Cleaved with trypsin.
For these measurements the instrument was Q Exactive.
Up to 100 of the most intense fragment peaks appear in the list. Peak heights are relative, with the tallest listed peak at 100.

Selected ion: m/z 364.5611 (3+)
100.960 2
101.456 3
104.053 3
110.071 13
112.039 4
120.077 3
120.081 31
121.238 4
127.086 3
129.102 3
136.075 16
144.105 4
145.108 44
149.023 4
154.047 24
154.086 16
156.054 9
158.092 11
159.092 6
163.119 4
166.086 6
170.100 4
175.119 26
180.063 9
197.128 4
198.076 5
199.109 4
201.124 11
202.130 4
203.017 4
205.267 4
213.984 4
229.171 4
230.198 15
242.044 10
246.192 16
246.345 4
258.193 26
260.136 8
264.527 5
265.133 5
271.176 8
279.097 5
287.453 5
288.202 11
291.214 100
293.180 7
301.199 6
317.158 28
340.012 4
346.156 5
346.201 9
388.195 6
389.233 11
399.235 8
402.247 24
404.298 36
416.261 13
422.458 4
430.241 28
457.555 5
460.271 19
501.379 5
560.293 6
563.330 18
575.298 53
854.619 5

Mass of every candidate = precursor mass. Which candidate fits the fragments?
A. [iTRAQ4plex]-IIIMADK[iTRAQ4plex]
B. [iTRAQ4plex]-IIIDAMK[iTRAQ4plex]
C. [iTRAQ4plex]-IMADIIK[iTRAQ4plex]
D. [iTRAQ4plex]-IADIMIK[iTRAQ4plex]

Final answer: C, [iTRAQ4plex]-IMADIIK[iTRAQ4plex]. Ion types: b and y; matched: 2 for A, 2 for B, 6 for C and 3 for D.

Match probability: 0.98
Assigned peaks: 291.21: y1, 575.30: b4, 145.11: tag ion, 404.30: y2, 258.19: b1, 460.27: b3, 230.20: a1, 389.23: b2, 104.05: immonium M